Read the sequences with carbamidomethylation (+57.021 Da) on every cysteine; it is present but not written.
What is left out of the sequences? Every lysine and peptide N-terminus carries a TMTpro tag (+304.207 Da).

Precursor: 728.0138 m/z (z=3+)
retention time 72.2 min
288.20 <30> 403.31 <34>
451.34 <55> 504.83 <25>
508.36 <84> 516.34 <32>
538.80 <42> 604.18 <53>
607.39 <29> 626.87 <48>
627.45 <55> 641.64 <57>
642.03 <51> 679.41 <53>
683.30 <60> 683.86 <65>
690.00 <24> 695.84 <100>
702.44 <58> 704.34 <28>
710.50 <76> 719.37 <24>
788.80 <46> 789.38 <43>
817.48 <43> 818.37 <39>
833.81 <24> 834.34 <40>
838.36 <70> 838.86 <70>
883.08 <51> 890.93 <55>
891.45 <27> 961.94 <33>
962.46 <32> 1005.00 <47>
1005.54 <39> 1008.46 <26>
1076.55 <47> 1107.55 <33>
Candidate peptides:
  DSTAEEADELDGEIDLR (prob. 0.99)
Precursor mass error: -2.3 ppm; Bond coverage: 9 of 16; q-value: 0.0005; Source protein: TRIO and F-actin-binding protein (TRIOBP, Q9H2D6); Position in protein: 1824-1840; Protein's organism: Homo sapiens
Assigned peaks: 288.20: y2+, 403.31: y3+, 504.83: b7++, 516.34: y4+, 626.87: b9++, 679.41: b4+, 683.30: b10++, 702.44: y6+, 817.48: y7+, 834.34: b13++, 838.36: y15++, 1008.46: b7+

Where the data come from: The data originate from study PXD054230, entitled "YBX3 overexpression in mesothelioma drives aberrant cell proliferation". The specimen is from Homo sapiens. Sample details: material: cultured cells; mixed conditions: mesothelioma patient-derived cell lines 7T, 8T, 13T and healthy primary control cells. The proteins were cleaved with trypsin. MS2 spectra: CID, acquired on Orbitrap Fusion Lumos. Fragment masses are of low resolution, good to about 0.5 m/z.